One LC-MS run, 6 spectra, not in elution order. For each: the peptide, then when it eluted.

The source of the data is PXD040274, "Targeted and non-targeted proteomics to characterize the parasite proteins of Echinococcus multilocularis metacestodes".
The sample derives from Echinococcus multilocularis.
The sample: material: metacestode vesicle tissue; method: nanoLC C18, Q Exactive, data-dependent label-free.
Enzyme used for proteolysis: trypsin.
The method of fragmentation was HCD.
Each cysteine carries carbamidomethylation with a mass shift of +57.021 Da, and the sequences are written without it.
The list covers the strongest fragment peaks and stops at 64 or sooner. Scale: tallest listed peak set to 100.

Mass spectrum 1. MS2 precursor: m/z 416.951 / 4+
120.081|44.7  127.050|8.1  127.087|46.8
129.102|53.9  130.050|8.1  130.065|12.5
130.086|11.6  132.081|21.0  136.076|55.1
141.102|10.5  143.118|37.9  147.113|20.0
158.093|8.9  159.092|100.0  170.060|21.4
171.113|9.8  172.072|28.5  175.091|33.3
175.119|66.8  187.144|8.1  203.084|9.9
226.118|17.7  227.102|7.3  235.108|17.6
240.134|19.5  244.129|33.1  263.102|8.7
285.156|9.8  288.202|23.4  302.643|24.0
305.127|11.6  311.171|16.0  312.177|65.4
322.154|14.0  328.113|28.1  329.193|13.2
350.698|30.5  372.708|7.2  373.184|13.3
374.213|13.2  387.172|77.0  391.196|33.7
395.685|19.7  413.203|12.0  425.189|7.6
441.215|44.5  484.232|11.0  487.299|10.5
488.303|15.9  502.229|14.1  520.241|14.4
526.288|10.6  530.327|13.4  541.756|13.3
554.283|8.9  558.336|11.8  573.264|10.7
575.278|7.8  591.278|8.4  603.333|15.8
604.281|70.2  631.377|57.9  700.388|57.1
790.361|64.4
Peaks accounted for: y1 = 175.12 | y2 = 312.18 | y3 = 441.22 | y4 = 604.28 | y4 2+ = 302.64 | y5 = 790.36 | y5 2+ = 395.69 | b2 = 244.13 | b3 = 391.20 | b4 = 520.24 | b5 = 591.28 | y1-NH3 = 158.09 | y5-NH3 2+ = 387.17 | b2-H2O = 226.12 | b2-NH3 = 227.10 | b3-H2O = 373.18 | b4-H2O = 502.23 | b5-H2O = 573.26 | int. GI-CO = 143.12 | int. GI = 171.11 | int. NG = 172.07 | int. DF-CO = 235.11 | int. DF = 263.10 | int. NGI = 285.16 | imm. F = 120.08 | imm. Y = 136.08 | imm. W = 159.09
Candidate: KDFEANGIWYEHR (prob. 0.99)
RT: 25.6 min

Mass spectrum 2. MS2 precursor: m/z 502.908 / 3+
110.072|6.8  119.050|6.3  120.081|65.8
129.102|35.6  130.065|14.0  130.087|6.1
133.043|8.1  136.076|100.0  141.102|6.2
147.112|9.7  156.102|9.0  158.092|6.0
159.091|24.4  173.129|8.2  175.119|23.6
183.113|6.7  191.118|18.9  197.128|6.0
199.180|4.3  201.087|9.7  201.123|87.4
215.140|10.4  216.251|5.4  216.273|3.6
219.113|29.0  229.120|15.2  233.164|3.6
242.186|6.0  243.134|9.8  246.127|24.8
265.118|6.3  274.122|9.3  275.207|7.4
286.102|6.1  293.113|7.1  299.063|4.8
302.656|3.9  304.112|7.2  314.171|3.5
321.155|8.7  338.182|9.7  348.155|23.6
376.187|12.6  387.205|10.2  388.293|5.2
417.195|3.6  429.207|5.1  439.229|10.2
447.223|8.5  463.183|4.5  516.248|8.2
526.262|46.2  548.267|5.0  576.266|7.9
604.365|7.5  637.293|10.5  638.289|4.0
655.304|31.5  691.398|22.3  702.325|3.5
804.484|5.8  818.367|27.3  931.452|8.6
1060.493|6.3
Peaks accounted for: y1 = 175.12 | y2 = 338.18 | y3 = 439.23 | y4 = 526.26 | y5 = 655.30 | y6 = 818.37 | y7 = 931.45 | y8 = 1060.49 | b2 = 229.12 | b3 = 376.19 | b4 = 447.22 | b5 = 576.27 | y1-NH3 = 158.09 | y2-NH3 = 321.16 | y5-H2O = 637.29 | a2 = 201.12 | a5 = 548.27 | int. FA-CO = 191.12 | int. AE = 201.09 | int. EI-CO = 215.14 | int. FA = 219.11 | int. EI = 243.13 | int. TY = 265.12 | int. YE = 293.11 | int. AEI = 314.17 | int. FAE = 348.16 | imm. F = 120.08 | imm. Y = 136.08
Candidate: DIFAEIYESTYR (prob. 0.99)
RT: 43.5 min

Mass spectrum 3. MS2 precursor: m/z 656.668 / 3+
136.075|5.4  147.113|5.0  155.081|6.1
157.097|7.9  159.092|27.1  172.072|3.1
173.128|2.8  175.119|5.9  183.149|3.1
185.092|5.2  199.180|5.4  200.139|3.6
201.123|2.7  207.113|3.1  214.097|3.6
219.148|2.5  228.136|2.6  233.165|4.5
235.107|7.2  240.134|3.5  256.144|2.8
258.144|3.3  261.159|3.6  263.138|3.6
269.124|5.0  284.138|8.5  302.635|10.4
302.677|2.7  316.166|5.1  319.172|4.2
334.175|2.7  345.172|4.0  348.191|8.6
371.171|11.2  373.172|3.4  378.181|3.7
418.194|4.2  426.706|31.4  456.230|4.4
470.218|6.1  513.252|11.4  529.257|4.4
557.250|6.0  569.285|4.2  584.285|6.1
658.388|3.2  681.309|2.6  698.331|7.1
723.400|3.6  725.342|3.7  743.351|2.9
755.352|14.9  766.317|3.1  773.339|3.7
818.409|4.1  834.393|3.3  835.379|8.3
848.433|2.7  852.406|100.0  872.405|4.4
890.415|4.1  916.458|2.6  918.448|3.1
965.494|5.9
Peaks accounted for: y1 = 175.12 | y3 = 319.17 | y4 = 456.23 | y5 = 513.25 | y6 = 584.29 | y7 = 698.33 | y8 = 755.35 | y8 2+ = 378.18 | y9 = 852.41 | y9 2+ = 426.71 | y10 = 965.49 | b2 = 185.09 | b3 = 371.17 | b4 = 557.25 | b6 = 743.35 | b7 = 890.42 | y6-NH3 2+ = 284.14 | y7-NH3 = 681.31 | y9-H2O = 834.39 | y9-NH3 = 835.38 | y9-NH3 2+ = 418.19 | b6-H2O = 725.34 | b7-H2O = 872.41 | a2 = 157.10 | a4 = 529.26 | int. PG = 155.08 | int. GN = 172.07 | int. SF-CO = 207.11 | int. FL-CO = 233.17 | int. SF = 235.11 | int. FL = 261.16 | int. PGN = 269.12 | int. VSF-H2O = 316.17 | int. VSF = 334.18 | int. SFL = 348.19 | int. PWW = 470.22 | int. PWWV = 569.29 | imm. W = 159.09
Candidate: SPWWVSFLIPGNAGHGSR (prob. 0.99)
RT: 47.2 min

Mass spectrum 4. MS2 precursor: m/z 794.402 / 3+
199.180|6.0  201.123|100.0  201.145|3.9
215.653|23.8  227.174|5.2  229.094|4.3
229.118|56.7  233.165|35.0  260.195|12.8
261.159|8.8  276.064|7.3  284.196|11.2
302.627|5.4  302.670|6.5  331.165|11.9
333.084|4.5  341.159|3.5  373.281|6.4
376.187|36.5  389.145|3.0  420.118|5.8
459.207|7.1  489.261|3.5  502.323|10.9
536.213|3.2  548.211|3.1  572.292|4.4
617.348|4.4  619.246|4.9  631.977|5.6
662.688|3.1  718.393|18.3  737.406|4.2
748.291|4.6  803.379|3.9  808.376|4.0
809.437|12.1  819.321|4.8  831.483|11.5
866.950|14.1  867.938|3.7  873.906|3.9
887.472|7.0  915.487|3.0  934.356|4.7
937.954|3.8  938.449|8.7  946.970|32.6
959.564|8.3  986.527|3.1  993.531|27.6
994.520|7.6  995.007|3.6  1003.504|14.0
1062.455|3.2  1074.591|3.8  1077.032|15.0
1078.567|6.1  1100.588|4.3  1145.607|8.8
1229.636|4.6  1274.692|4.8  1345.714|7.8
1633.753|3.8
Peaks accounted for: y2 = 260.20 | y3 = 373.28 | y4 = 502.32 | y5 = 617.35 | y6 = 718.39 | y7 = 831.48 | y8 = 959.56 | y9 = 1074.59 | y11 = 1274.69 | y12 = 1345.71 | y13 2+ = 737.41 | y15 2+ = 809.44 | y16 2+ = 866.95 | y17 2+ = 946.97 | y18 2+ = 1003.50 | y19 2+ = 1077.03 | b2 = 229.12 | b3 = 376.19 | y17-H2O 2+ = 937.95 | y17-NH3 2+ = 938.45 | y18-NH3 2+ = 995.01 | b16-H2O 2+ = 873.91 | a2 = 201.12 | int. LL-CO = 199.18 | int. LL = 227.17 | int. IF-CO = 233.17 | int. IF = 261.16 | int. CD = 276.06 | int. CDG = 333.08 | int. ICD = 389.15 | int. CDGS = 420.12 | int. ITDE = 459.21 | int. FICD = 536.21
Candidate: DIFICDGSKAEADKITDELLK (prob. 0.99)
RT: 39.3 min

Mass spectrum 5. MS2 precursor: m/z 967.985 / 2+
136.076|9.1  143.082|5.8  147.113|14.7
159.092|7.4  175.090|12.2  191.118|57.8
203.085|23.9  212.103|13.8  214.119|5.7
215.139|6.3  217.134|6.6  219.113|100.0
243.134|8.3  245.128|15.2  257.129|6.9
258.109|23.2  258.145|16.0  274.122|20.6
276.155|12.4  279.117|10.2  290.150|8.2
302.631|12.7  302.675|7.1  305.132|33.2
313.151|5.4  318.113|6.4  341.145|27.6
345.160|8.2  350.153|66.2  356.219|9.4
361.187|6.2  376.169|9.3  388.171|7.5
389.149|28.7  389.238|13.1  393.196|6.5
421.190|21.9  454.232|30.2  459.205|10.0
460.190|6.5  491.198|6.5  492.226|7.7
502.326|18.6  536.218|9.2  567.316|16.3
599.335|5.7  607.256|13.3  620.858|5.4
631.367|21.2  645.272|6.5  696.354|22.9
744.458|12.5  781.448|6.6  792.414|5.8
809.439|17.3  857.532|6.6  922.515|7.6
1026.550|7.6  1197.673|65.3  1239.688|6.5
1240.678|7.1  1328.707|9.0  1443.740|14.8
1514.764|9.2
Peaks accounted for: y1 = 147.11 | y2 = 276.16 | y3 = 389.24 | y4 = 502.33 | y5 = 631.37 | y6 = 744.46 | y7 = 857.53 | y10 = 1197.67 | y10 2+ = 599.34 | y11 = 1328.71 | y12 = 1443.74 | y13 = 1514.76 | b2 = 219.11 | b3 = 350.15 | b4 = 421.19 | b5 = 492.23 | b6 = 607.26 | y2-H2O = 258.15 | a2 = 191.12 | a4 = 393.20 | int. AA = 143.08 | int. MA-CO = 175.09 | int. MA = 203.09 | int. PN = 212.10 | int. EL-CO = 215.14 | int. EL = 243.13 | int. AAD = 258.11 | int. MAA = 274.12 | int. FM = 279.12 | int. ADM = 318.11 | int. PNE = 341.15 | int. ELI = 356.22 | int. MAAD = 389.15 | int. PNEL = 454.23 | int. PNELI = 567.32 | int. PNELIE = 696.35
Candidate: AFMAADMPNELIELLEK (prob. 0.99)
RT: 50.6 min

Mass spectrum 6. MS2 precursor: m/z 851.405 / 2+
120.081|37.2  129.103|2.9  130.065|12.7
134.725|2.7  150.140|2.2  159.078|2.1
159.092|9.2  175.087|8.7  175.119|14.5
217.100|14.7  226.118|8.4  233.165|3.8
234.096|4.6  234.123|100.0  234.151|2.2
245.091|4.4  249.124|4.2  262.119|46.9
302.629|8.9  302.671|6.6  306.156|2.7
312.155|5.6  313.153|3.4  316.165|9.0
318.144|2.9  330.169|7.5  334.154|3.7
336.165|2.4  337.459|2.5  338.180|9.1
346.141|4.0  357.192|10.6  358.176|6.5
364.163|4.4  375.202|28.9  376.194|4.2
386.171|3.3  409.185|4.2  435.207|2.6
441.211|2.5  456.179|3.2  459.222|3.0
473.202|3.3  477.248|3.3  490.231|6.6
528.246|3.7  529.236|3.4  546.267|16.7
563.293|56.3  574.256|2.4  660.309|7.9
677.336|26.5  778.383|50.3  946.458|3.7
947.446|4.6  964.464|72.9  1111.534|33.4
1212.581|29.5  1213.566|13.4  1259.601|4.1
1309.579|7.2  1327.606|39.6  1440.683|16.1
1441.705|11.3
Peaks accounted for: y1 = 175.12 | y2 = 338.18 | y4 = 563.29 | y5 = 677.34 | y6 = 778.38 | y7 = 964.46 | y8 = 1111.53 | y9 = 1212.58 | y10 = 1327.61 | y11 = 1440.68 | b2 = 262.12 | b3 = 375.20 | b4 = 490.23 | y4-NH3 = 546.27 | y5-NH3 = 660.31 | y7-H2O = 946.46 | b2-NH3 = 245.09 | b3-H2O = 357.19 | b3-NH3 = 358.18 | b4-NH3 = 473.20 | b5-NH3 = 574.26 | a2 = 234.12 | int. PQ = 226.12 | int. TF = 249.12 | int. TNP = 313.15 | int. FW = 334.15 | int. TNPQ = 441.21 | imm. F = 120.08 | imm. W = 159.09
Candidate: NFLDTFWTNPQYR (prob. 0.99)
RT: 43.3 min